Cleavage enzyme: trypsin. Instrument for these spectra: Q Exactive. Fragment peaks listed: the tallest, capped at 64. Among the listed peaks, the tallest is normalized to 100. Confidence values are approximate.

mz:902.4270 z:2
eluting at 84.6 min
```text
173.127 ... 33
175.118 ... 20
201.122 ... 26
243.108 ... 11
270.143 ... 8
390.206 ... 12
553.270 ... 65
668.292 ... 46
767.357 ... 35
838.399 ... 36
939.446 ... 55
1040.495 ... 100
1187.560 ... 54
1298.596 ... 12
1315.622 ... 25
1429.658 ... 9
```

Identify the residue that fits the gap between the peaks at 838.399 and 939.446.
The peaks are 101.047 apart, matching threonine (T) with residue mass 101.048.

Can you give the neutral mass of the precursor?
Multiplying (m/z − 1.00728) by 2 gives a neutral mass of 1802.839 Da.

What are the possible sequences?
SLSSNQFTTAVDYGSAR, 99%

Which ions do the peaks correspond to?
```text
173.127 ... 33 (a2)
175.118 ... 20 (y1)
201.122 ... 26 (b2)
243.108 ... 11 (internal NQ)
270.143 ... 8 (b3-H2O)
390.206 ... 12 (y4)
553.270 ... 65 (y5)
668.292 ... 46 (y6)
767.357 ... 35 (y7)
838.399 ... 36 (y8)
939.446 ... 55 (y9)
1040.495 ... 100 (y10)
1187.560 ... 54 (y11)
1298.596 ... 12 (y12-NH3)
1315.622 ... 25 (y12)
1429.658 ... 9 (y13)
```

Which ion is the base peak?
The identity of the m/z 1040.495 peak is y10: the last 10 residues (TTAVDYGSAR), charge 1+.